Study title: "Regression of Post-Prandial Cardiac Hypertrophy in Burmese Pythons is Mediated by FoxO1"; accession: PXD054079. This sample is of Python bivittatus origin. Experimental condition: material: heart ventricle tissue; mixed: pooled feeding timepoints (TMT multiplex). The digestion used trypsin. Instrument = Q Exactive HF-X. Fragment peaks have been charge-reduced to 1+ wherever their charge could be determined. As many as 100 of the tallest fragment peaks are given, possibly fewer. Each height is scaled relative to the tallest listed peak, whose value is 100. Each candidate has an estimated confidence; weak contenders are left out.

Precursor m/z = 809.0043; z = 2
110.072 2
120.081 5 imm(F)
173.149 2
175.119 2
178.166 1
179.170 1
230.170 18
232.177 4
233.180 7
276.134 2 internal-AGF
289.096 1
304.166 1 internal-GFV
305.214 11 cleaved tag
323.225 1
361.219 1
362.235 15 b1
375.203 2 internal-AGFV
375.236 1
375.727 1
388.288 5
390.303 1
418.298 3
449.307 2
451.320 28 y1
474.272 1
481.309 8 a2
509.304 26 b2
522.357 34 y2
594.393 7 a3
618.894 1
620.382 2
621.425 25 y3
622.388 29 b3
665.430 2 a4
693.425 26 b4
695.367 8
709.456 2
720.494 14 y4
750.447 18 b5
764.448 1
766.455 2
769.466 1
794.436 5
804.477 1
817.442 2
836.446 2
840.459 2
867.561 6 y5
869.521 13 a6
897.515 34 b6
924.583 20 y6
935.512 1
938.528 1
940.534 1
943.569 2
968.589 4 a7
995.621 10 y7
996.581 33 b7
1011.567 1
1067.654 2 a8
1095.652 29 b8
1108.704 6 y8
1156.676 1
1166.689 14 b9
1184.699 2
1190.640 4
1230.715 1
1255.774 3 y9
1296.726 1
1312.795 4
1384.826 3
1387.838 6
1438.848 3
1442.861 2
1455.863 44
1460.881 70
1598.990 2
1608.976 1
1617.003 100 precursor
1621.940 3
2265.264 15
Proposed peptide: (tmtpro)-GFLAGFVVAK(tmtpro)
Estimated probability: 0.99
Modified residues: a TMTpro tag on the N-terminus and a TMTpro tag on K10; Molecular formula: C66[13C]14H127N13[15N]4O17; Bonds covered: 9 of 9; Protein: SLC35A4 upstream open reading frame protein-like isoform X1 (LOC112541847, A0A9F5MY77); Organism: Python bivittatus